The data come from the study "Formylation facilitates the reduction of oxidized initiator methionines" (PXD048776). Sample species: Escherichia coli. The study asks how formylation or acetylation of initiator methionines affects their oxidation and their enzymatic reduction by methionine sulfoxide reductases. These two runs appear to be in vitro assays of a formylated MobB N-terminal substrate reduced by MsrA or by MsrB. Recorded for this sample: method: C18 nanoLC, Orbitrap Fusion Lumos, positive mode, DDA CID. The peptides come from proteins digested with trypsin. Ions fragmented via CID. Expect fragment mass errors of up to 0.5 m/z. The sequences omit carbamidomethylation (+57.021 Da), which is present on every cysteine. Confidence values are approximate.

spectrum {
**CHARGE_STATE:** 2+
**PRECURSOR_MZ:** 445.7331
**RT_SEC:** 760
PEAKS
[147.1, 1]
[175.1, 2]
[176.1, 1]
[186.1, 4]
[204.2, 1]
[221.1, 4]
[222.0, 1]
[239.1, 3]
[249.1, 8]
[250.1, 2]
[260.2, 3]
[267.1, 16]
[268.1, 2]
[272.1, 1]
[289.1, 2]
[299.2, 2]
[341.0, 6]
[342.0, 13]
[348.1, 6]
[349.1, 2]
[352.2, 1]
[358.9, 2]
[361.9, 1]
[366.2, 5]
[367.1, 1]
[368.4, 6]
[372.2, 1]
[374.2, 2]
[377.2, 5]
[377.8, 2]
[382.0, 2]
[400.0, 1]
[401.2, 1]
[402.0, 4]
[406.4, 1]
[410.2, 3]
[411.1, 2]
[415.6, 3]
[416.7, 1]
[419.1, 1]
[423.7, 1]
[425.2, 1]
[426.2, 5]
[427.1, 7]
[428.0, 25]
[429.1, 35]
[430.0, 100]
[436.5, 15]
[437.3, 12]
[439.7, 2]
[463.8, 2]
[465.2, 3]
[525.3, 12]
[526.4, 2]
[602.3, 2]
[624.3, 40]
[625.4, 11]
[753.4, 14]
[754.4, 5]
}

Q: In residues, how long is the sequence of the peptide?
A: It has 7 residues.

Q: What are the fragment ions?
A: 289.1 y2, 426.2 y3, 525.3 y4, 624.3 y5, 753.4 y6, 377.2 y6(2+), 267.1 b2, 366.2 b3, 465.2 b4, 249.1 b2-H2O, 348.1 b3-H2O, 239.1 a2, 436.5 precursor-H2O(2+), 367.1 b3+i, 526.4 y4+i, 625.4 y5+i, 754.4 y6+i

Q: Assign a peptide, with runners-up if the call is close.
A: HEVVHNR
Confidence in the match: high
Other contenders: none found

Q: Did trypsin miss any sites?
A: No missed sites.

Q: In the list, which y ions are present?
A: y2, y3, y4, y5 and y6.

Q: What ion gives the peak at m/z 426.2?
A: What appears at m/z 426.2 is y3, namely the last 3 residues (HNR), charge 1+.

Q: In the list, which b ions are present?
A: b2, b3 and b4.